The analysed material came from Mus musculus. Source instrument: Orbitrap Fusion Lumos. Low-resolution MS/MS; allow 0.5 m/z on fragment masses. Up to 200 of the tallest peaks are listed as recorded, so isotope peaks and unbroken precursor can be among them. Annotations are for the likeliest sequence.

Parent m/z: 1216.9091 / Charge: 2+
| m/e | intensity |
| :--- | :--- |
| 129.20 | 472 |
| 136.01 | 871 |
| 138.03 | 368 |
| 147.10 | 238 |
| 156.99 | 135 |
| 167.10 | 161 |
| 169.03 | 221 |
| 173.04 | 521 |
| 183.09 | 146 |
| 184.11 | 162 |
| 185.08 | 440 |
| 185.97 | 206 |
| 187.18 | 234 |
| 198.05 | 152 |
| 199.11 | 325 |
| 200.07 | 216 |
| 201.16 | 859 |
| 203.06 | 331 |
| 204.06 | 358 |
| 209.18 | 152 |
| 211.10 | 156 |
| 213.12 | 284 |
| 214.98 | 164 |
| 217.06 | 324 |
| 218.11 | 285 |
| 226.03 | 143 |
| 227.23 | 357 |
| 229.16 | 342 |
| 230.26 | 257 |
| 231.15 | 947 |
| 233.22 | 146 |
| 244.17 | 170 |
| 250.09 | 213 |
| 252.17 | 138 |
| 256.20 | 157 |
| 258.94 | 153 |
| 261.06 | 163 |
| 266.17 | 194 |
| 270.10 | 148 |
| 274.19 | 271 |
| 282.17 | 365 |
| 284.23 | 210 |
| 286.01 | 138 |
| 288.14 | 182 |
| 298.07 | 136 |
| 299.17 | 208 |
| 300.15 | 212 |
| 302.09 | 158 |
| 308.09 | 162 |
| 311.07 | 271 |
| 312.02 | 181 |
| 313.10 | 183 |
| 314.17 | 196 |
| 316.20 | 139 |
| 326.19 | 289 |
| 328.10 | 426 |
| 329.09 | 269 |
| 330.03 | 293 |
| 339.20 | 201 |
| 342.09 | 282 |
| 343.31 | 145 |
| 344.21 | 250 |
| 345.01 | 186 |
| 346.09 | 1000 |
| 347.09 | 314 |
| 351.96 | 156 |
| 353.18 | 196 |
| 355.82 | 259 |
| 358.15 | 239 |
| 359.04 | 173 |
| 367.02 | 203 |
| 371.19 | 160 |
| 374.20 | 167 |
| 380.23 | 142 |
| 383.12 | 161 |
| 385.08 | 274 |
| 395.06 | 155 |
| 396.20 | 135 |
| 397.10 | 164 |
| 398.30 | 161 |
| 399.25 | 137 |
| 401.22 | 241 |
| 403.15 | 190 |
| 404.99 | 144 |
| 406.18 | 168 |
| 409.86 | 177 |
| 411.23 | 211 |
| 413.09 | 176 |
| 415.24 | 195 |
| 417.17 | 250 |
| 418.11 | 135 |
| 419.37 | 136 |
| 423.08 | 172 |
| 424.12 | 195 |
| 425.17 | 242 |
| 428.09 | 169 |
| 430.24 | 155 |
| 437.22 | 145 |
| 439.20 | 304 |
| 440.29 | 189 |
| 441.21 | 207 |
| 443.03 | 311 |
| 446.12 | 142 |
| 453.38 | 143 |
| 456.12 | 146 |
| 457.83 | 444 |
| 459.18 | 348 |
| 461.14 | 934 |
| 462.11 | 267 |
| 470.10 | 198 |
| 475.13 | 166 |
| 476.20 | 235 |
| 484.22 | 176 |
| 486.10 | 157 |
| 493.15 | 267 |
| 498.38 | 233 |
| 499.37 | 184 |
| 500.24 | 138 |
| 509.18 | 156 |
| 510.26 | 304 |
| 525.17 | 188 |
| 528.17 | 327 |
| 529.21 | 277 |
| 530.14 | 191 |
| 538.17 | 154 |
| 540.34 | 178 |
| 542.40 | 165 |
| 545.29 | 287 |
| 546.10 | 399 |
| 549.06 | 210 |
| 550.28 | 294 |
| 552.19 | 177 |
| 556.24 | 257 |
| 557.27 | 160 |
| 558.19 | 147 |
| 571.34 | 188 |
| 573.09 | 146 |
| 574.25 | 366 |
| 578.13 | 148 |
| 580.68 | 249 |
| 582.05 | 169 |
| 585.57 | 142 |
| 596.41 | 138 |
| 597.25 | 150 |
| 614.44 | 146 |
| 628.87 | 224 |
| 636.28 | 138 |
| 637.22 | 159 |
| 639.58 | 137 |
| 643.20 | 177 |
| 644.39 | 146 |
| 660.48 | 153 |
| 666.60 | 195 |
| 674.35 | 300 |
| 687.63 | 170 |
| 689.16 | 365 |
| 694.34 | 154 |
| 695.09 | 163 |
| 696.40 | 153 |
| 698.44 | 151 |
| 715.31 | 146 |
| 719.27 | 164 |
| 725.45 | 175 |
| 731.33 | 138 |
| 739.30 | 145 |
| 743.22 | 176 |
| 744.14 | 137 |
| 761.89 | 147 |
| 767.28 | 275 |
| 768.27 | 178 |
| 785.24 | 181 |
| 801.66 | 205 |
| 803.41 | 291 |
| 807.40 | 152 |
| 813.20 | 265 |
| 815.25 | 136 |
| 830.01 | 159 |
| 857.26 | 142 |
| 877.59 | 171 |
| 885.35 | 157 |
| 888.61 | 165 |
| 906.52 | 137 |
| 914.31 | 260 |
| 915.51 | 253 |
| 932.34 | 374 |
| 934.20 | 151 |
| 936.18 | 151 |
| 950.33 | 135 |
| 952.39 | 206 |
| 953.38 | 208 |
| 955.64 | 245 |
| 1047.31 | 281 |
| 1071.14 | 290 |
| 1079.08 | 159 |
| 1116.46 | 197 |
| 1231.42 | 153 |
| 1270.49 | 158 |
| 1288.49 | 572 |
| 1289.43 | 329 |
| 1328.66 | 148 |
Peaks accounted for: 147.10 y_1+ +K, 476.20 y_4+ +EEA, 643.20 y_5+ +S[+79.9663], 231.15 b_2+ +DD, 346.09 b_3+ +D, 461.14 b_4+ +D, 574.25 b_5+ +I, 689.16 b_6+ +D, 1288.49 b_11+, 129.20 y_1-H2O+, 545.29 y_5-H3PO4+, 674.35 y_6-H3PO4+, 803.41 y_7-H3PO4+, 932.34 y_8-H3PO4+, 213.12 b_2-H2O+, 328.10 b_3-H2O+, 556.24 b_5-H2O+, 1270.49 b_11-H2O+, 203.06 a_2+, 462.11 b_4+ M+1, 1289.43 b_11+ M+1
Proposed sequence: DDDDIDLFGS[+79.9663]DDEEES[+79.9663]EEAK
Probability correct: 99%
Mods: phosphorylation on S10 and phosphorylation on S16
Chemical formula: C91H135N21O53P2
Calculated mass: 2431.7989 Da
Precursor error: +1.9 ppm
Share of listed intensity explained: 19%
Cleavages seen: 9 of 19
From protein: Elongation factor 1-beta (Eef1b, O70251)
Measured neutral mass: 2431.804 Da
Order taken from the database: L7-D11, D12-E15, E17-A19